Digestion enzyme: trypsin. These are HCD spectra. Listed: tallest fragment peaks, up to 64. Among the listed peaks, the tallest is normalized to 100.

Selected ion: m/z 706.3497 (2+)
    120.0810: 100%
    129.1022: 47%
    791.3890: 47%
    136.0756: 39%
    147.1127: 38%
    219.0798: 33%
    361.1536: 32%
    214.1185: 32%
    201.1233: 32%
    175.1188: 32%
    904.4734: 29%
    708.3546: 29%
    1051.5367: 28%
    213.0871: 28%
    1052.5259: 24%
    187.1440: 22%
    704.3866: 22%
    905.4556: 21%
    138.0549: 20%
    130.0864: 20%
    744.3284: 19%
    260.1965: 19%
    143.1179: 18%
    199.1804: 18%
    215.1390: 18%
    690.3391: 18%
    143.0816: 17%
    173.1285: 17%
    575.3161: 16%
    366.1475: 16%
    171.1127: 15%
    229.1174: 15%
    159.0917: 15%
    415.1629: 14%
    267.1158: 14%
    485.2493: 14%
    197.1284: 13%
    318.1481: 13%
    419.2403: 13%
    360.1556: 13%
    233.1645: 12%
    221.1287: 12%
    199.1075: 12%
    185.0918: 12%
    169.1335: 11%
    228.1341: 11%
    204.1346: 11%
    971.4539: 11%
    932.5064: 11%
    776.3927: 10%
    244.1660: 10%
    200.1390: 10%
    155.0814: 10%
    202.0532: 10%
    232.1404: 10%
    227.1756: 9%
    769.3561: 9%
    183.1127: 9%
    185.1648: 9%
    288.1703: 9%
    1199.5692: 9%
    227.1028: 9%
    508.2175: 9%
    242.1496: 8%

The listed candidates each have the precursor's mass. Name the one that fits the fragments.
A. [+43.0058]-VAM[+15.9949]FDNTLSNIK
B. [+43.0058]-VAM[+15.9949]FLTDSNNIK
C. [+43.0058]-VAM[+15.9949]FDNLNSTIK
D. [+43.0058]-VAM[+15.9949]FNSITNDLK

B, [+43.0058]-VAM[+15.9949]FLTDSNNIK. The matched b and y ions number 8 for A, 11 for B, 8 for C and 8 for D.

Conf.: 85%
Fragment ions: {"y1+": 147.1127, "y2+": 260.1965, "y5+": 575.3161, "y6+": 690.3391, "y7+": 791.3890, "y8+": 904.4734, "y9+": 1051.5367, "b1+": 143.0816, "b2+": 214.1185, "b3+": 361.1536, "b4+": 508.2175, "y1-H2O+": 129.1022, "y1-NH3+": 130.0864, "internal AM[+15.9949]F": 366.1475, "imm. F": 120.0810}